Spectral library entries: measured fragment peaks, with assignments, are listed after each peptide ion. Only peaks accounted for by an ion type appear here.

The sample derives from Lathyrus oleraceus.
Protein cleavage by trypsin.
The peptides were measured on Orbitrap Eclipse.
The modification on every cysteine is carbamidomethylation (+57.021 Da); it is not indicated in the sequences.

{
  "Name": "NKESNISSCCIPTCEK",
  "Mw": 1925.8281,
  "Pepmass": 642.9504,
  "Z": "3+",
  "mz": [129.1009, 133.0417, 147.1118, 226.1172, 243.1435, 248.0690, 290.0790, 317.6460, 321.0679, 341.1268, 359.1371, 372.1864, 378.1885, 387.1924, 408.0996, 421.7011, 436.1852, 459.2188, 488.1800, 534.2183, 537.2333, 556.2367, 573.2618, 616.2754, 634.2874, 658.3510, 668.3416, 669.3199, 686.3469, 747.3704, 755.3673, 756.3477, 773.3793, 842.4003, 860.4106, 890.3738, 907.4011, 1020.4437, 1067.4292, 1154.4648, 1180.4722, 1241.4985, 1293.5668],
  "RelativeIntensity": [33, 62, 17, 16, 20, 18, 19, 120, 24, 27, 34, 23, 18, 33, 18, 20, 102, 18, 60, 23, 91, 40, 124, 79, 1000, 17, 21, 34, 145, 135, 23, 20, 58, 24, 40, 16, 135, 34, 72, 86, 65, 46, 23],
  "label": ["y1-H2O", "C(cam) immonium", "y1", "b2-NH3", "b2", "int. SC", "int. CE", "y5²⁺", "int. CC", "int. PTC-H2O", "int. PTC", "b3", "b7-H2O²⁺", "b7²⁺", "int. SCC", "b8-H2O²⁺", "y3", "b4", "int. PTCE", "y8²⁺", "y4", "b5-NH3", "b5", "y5-H2O", "y5", "a6", "b6-H2O", "b6-NH3", "b6", "y6", "b7-H2O", "b7-NH3", "b7", "b8-H2O", "b8", "y7-NH3", "y7", "b9", "y8", "y9", "b10", "y10", "b11"]
}
Confidence in the match: almost certain

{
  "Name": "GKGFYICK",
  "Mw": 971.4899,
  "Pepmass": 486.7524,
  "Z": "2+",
  "mz": [84.0804, 86.0961, 120.0805, 129.1016, 130.0858, 133.0427, 136.0754, 147.1126, 169.0970, 186.1236, 225.1346, 289.1330, 290.1173, 307.1438, 368.1610, 420.2281, 458.2408, 481.2451, 553.2774, 583.2919, 666.3600, 730.3603, 787.3818],
  "RelativeIntensity": [200, 87, 33, 1000, 77, 29, 88, 94, 37, 106, 18, 25, 22, 221, 103, 68, 33, 25, 17, 66, 20, 37, 239],
  "label": ["K-NH3 immonium", "L/I immonium", "F immonium", "y1-H2O", "y1-NH3", "C(cam) immonium", "Y immonium", "y1", "b2-NH3", "b2", "b3-H2O", "y2-H2O", "y2-NH3", "y2", "int. GFY", "y3", "y7²⁺", "int. GFYI", "b5", "y4", "b6", "y5", "y6"]
}
Confidence in the match: almost certain